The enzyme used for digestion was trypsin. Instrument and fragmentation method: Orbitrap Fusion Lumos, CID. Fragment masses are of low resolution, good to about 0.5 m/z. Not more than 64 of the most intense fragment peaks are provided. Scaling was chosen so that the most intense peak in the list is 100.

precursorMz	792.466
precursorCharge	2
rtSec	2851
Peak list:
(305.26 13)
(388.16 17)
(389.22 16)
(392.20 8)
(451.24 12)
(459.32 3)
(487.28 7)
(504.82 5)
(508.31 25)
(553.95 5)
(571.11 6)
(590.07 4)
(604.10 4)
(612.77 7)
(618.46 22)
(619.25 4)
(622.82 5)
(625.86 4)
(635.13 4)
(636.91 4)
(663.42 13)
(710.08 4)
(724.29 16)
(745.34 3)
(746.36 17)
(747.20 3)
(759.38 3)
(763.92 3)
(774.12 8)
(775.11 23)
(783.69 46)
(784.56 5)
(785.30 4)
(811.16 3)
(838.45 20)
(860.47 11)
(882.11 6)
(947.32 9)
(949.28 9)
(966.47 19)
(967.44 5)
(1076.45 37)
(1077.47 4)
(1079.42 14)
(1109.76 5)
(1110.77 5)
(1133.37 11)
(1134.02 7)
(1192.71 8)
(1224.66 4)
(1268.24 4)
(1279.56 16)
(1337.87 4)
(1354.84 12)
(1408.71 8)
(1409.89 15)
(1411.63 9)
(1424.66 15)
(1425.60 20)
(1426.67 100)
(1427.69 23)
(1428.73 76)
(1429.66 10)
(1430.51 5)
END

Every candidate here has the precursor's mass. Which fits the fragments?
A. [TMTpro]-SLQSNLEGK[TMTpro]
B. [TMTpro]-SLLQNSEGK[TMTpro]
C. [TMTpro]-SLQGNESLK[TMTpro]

B

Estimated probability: 99%
Fragment assignments:
  783.69 precursor-H2O++
  1076.45 b7
  508.31 y2
  618.46 b3
  838.45 y5
  966.47 y6
  746.36 b4
  724.29 y4
  1079.42 y7
  451.24 y1
  860.47 b5
  1133.37 b8
  949.28 y6-NH3
  947.32 b6
  1192.71 y8
  392.20 b1
  487.28 b2-H2O
  967.44 y6 isotope
  1077.47 b7 isotope
  747.20 b4 isotope